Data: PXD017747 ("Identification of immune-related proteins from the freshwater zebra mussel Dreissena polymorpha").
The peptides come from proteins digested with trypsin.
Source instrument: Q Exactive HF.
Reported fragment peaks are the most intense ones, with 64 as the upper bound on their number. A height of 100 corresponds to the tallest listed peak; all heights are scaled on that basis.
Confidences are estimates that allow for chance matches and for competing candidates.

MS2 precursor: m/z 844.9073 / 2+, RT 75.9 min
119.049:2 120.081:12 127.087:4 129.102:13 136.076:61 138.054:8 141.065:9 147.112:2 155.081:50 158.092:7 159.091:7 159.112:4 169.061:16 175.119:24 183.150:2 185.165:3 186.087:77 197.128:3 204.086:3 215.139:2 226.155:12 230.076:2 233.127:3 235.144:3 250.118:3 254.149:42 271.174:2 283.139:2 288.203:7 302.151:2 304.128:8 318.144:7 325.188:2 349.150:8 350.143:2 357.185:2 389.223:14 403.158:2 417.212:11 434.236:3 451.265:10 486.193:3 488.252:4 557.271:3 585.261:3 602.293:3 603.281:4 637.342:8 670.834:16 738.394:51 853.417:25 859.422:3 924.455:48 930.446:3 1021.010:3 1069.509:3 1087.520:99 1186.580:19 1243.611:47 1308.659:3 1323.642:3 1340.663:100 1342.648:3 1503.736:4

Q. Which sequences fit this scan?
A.
1. ANYPGVYADTWYLR, probability 99%

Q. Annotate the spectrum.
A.
* 175.119 = y1
* 288.203 = y2
* 451.265 = y3
* 637.342 = y4
* 738.394 = y5
* 853.417 = y6
* 924.455 = y7
* 1087.520 = y8
* 1186.580 = y9
* 1243.611 = y10
* 1340.663 = y11
* 670.834 = y11^2
* 1503.736 = y12
* 186.087 = b2
* 349.150 = b3
* 602.293 = b6
* 271.174 = y2-NH3
* 434.236 = y3-NH3
* 1069.509 = y8-H2O
* 1323.642 = y11-NH3
* 169.061 = b2-NH3
* 486.193 = b5-NH3
* 585.261 = b6-NH3
* 158.092 = a2
* 127.087 = int. PG-CO
* 155.081 = int. PG
* 254.149 = int. PGV
* 318.144 = int. YPG
* 403.158 = int. DTW
* 417.212 = int. YPGV
* 488.252 = int. PGVYA
* 603.281 = int. PGVYAD
* 136.076 = immonium Y
* 159.091 = immonium W

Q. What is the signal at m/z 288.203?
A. m/z 288.203 = y2; the last 2 residues (LR), charge 1+.

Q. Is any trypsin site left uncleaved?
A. There are none.

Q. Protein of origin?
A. Peptidase S1 domain-containing protein (DPMN_035488, A0A9D4M8W1), residues 247 to 260.